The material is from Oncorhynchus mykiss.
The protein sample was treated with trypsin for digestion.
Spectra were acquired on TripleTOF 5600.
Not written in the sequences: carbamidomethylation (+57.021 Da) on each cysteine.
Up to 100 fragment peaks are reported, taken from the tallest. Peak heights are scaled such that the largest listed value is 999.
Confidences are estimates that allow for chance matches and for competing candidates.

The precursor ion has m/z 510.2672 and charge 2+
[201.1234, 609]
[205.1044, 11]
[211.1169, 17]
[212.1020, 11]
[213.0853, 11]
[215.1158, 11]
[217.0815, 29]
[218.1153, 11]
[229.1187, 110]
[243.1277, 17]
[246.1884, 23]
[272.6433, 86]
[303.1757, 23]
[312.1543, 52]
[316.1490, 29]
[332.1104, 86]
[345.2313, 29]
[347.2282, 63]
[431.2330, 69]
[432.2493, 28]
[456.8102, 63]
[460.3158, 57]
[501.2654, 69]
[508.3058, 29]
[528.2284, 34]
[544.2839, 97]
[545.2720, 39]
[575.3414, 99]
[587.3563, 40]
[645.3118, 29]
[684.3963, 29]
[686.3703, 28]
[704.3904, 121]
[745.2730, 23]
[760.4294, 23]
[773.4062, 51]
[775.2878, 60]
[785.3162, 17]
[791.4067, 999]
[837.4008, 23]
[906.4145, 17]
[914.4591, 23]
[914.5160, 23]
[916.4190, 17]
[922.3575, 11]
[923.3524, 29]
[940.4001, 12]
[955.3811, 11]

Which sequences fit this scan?
DLSEDLTVK [confident]

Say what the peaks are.
a2 = 201.1234 | int(SE) = 217.0815 | b2 = 229.1187 | b3 = 316.1490 | int(SED) = 332.1104 | y3 = 347.2282 | y4 = 460.3158 | p-H2O++ = 501.2654 | y5 = 575.3414 | y6-H2O = 686.3703 | y6 = 704.3904 | y7-H2O = 773.4062 | y7 = 791.4067

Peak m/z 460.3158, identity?
The m/z 460.3158 peak is y4, meaning the last 4 residues (LTVK), charge 1+.

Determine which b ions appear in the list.
b2 and b3.

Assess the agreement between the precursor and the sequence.
The mass error is +1.6 ppm, as the calculated m/z is 510.2664.

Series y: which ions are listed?
y3, y4, y5, y6 and y7.